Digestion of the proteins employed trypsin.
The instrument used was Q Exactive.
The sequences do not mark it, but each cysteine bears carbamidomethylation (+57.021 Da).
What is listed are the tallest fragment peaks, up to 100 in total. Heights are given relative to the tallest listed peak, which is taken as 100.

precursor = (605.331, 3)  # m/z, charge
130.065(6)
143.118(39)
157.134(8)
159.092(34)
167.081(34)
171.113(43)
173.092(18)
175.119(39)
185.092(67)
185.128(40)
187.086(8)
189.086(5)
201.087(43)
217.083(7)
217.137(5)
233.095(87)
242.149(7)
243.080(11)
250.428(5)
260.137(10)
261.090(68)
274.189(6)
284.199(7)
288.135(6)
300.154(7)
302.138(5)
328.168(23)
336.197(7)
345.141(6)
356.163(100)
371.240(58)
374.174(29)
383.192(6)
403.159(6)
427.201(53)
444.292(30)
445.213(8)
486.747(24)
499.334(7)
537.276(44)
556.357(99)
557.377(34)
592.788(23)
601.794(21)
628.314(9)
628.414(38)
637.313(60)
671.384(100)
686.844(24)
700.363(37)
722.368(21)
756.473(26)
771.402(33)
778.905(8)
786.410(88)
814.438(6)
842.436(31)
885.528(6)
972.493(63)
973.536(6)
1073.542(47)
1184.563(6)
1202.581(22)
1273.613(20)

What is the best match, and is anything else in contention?
* RLTEAEAASEQALAVVR: near certain

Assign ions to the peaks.
y1 at 175.119, y2 at 274.189, b3 at 371.240, y4 at 444.292, y5 at 557.377, y6 at 628.414, b6 at 700.363, y14 2+ at 722.368, y7 at 756.473, b7 at 771.402, a8 at 814.438, b8 at 842.436

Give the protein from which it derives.
Uncharacterized protein (MXAN_4180, Q1D4R8), residues 467 to 483.